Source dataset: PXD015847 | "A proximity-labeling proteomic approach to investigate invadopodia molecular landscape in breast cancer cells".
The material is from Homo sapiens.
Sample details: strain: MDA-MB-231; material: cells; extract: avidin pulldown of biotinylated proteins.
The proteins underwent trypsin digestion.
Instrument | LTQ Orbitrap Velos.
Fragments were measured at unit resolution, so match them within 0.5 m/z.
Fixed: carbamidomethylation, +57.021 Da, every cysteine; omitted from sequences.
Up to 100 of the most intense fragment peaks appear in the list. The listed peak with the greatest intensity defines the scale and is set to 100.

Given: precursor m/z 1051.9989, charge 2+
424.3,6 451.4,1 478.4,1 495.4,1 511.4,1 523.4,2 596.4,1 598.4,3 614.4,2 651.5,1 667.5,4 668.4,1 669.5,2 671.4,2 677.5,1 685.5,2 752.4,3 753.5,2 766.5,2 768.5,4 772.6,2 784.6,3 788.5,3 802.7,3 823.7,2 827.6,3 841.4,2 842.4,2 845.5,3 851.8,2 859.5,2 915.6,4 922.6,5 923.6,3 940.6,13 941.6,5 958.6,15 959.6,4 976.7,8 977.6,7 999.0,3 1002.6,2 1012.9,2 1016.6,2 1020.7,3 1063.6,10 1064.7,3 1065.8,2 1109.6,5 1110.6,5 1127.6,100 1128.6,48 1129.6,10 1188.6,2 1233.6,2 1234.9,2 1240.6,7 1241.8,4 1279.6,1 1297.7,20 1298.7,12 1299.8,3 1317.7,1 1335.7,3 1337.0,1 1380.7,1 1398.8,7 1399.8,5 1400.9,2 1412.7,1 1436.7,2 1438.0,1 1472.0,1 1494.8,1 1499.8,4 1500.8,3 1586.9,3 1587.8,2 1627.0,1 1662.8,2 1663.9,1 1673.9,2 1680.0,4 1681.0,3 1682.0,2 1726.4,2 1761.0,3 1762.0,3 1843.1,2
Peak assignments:
* 424.3 = y3+
* 523.4 = y4+
* 667.5 = y6+
* 768.5 = y7+
* 915.6 = y8+
* 1127.6 = y10+
* 1240.6 = y11+
* 1297.7 = y12+
* 1398.8 = y13+
* 1499.8 = y14+
* 1586.9 = y15+
* 1673.9 = y16+
* 1761.0 = y17+
* 976.7 = b11+
* 1335.7 = b14+
* 1436.7 = b15+
* 1680.0 = b18+
* 1109.6 = y10-H2O+
* 788.5 = b9-H2O+
* 845.5 = b10-H2O+
* 958.6 = b11-H2O+
* 668.4 = y6+ isotope
* 959.6 = b11-H2O+ isotope
* 1128.6 = y10+ isotope
* 1241.8 = y11+ isotope
* 1298.7 = y12+ isotope
* 1399.8 = y13+ isotope
* 1500.8 = y14+ isotope
* 1587.8 = y15+ isotope
* 1681.0 = b18+ isotope
* 1762.0 = y17+ isotope
Best candidate: GVSVSSSTTGLPDM(ox)TGSVYNK (99%)
Modified residues: oxidation on M14
Formula: C87H143N23O35S
Calculated mass: 2101.9838 Da
Share of listed intensity explained: 66%
Bond coverage: 13 of 20
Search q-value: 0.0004
Protein match: Ubiquitin-associated protein 2 (UBAP2, Q5T6F2)
Residues: 1002-1022
Protein's organism: Homo sapiens
Measured neutral mass: 2101.983 Da
Order not shown by the fragments: G1-V4, P12-D13, G16-S17, Y19-K21